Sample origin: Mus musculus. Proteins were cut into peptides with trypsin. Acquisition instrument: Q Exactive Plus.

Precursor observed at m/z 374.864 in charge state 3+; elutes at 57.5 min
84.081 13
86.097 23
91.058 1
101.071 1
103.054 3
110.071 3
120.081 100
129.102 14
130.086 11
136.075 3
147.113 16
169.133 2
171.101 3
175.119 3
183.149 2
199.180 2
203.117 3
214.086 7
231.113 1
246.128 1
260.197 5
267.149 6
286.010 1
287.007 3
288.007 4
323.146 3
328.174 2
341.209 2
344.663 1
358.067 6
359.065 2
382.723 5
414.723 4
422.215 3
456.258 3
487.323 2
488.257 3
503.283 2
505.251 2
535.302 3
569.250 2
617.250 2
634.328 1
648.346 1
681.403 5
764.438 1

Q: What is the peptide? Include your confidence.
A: FFM(+15.99)GHQVLK [99%]

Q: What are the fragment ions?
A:
  84.081 imm(K-NH3)
  86.097 imm(L/I)
  101.071 imm(Q)
  110.071 imm(H)
  120.081 imm(F)
  129.102 y1-H2O
  130.086 y1-NH3
  147.113 y1
  260.197 y2
  267.149 a2
  323.146 int GHQ
  341.209 y6 2+
  382.723 y7-CH4SO 2+
  414.723 y7 2+
  422.215 int GHQV
  456.258 y8-CH4SO 2+
  487.323 y4
  488.257 y8 2+
  681.403 y6
  764.438 y7-CH4SO

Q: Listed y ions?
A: y1, y2, y4, y6, y7 and y8.

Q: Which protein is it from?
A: X-ray repair cross-complementing protein 5 (Xrcc5, P27641), residues 355 to 363.

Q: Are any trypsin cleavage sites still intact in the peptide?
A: None were missed.